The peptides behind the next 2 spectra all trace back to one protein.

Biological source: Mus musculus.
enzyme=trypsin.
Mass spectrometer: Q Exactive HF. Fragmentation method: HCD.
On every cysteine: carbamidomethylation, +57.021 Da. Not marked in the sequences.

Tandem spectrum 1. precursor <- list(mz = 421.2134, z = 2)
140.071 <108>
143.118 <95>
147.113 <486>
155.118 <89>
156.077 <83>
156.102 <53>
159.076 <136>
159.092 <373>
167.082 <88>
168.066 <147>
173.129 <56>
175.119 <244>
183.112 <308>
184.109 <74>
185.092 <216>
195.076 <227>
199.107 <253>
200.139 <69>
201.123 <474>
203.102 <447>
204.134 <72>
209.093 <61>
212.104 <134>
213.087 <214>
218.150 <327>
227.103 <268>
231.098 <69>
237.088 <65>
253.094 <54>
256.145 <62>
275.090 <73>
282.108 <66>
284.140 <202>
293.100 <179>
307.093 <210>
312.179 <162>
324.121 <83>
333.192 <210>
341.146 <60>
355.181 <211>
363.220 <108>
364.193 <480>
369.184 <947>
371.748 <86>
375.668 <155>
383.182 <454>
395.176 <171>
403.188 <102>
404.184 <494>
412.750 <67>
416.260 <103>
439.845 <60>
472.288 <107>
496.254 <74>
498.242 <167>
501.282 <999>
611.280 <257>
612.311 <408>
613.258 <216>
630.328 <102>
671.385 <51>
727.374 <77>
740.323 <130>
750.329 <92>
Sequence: NPEPWAK
Match probability: 90%
Assignments: {"y4": 501.282, "y1": 147.113, "y6(2+)": 364.193, "y2-NH3": 201.123, "y5-H2O": 612.311, "immonium W": 159.092, "y2": 218.150, "b2-NH3": 195.076, "b2": 212.104, "y5": 630.328, "b3-NH3": 324.121, "y6": 727.374, "a2": 184.109, "y2-H2O": 200.139, "b3": 341.146}

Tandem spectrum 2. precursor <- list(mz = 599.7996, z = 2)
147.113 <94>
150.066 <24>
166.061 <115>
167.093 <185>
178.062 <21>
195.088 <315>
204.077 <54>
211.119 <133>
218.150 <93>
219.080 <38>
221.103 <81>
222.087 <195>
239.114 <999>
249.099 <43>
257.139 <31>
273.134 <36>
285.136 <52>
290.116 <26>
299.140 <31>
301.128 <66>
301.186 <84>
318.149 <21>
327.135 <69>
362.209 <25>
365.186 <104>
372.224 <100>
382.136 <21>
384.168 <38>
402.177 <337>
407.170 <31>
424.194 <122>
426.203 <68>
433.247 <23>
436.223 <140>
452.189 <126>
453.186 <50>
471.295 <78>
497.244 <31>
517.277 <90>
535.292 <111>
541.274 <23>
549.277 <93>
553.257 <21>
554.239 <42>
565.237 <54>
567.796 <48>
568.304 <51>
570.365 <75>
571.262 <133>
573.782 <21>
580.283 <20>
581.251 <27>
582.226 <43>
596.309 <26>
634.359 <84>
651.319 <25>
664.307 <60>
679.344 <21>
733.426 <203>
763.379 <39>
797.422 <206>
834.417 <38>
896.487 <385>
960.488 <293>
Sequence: THYYVVAM[Oxidation]AK
Match probability: 99%
Assignments: {"b2": 239.114, "y8-CH4SO": 896.487, "b3": 402.177, "y8": 960.488, "y7": 797.422, "y7-CH4SO": 733.426, "y4": 436.223, "a2": 211.119, "y5": 535.292, "y3": 365.186, "y4-CH4SO": 372.224, "y1": 147.113, "y9(2+)": 549.277, "y2": 218.150, "y9-CH4SO(2+)": 517.277, "y3-CH4SO": 301.186, "y6": 634.359, "b2-H2O": 221.103, "y5-CH4SO": 471.295, "y6-CH4SO": 570.365, "int. YY": 327.135, "int. YYV": 426.203, "int. HY": 301.128, "b5": 664.307, "b4": 565.237, "b6": 763.379, "b3-H2O": 384.168, "b7": 834.417, "int. AM[Oxidation]": 219.080, "int. HY-CO": 273.134, "int. YY-CO": 299.140, "int. AM[Oxidation]A": 290.116, "int. YVV": 362.209, "int. YVVA": 433.247, "int. VAM[Oxidation]": 318.149}

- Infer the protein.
  Inhibitor of carbonic anhydrase (Inhca, Q9DBD0).

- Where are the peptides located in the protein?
  THYYVVAMAK (112-121), NPEPWAK (568-574).

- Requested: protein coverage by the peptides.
  They cover 17 of 700 residues (2%).